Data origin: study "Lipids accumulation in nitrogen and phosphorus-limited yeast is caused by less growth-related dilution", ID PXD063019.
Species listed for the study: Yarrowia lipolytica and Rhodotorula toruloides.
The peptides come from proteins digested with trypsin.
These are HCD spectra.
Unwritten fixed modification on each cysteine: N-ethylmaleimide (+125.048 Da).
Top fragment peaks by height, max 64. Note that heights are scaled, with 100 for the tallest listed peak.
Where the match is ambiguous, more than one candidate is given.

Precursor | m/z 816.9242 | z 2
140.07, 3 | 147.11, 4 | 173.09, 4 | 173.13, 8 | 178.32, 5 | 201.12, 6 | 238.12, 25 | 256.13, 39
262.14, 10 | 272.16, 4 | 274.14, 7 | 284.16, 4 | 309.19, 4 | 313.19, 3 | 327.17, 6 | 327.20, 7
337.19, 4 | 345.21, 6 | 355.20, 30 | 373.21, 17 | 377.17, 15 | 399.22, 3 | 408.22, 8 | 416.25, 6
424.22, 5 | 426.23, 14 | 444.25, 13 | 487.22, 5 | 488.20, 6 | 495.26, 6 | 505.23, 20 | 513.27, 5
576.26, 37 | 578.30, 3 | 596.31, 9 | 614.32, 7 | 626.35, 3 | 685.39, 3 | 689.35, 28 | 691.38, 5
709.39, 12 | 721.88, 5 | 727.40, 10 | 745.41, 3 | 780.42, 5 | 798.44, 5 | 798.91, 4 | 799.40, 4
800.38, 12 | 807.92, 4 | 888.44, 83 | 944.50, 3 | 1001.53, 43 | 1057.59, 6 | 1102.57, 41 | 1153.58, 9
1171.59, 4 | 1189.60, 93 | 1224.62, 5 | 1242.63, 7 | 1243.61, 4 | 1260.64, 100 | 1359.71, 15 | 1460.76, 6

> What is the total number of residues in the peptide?
Length: 16 residues.

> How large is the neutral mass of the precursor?
1631.834 Da, found by subtracting 1.00728 from the m/z and multiplying the difference by 2.

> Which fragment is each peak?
{"y1": 147.11, "b2": 173.09, "internal-TV-28": 173.13, "internal-TV": 201.12, "b3-18": 256.13, "y2": 262.14, "internal-TVA": 272.16, "b3": 274.14, "internal-LAQ": 313.19, "a4": 345.21, "b4-18": 355.20, "b4": 373.21, "y3": 377.17, "a5": 416.25, "b5-18": 426.23, "b5": 444.25, "y4-18": 487.22, "y4-17": 488.20, "y4": 505.23, "b6-18": 513.27, "y5": 576.26, "b7-18": 614.32, "y6": 689.35, "y14-18^2": 721.88, "b8-18": 727.40, "b8": 745.41, "b9-18": 798.44, "y7-18": 799.40, "y7-17": 800.38, "parent-18^2": 807.92, "y8": 888.44, "b10": 944.50, "y9": 1001.53, "b11": 1057.59, "y10": 1102.57, "y11-18": 1171.59, "y11": 1189.60, "y12-18": 1242.63, "y12-17": 1243.61, "y12": 1260.64, "y13": 1359.71, "y14": 1460.76}

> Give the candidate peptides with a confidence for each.
ATTVASTLAQLAQDDK (99%)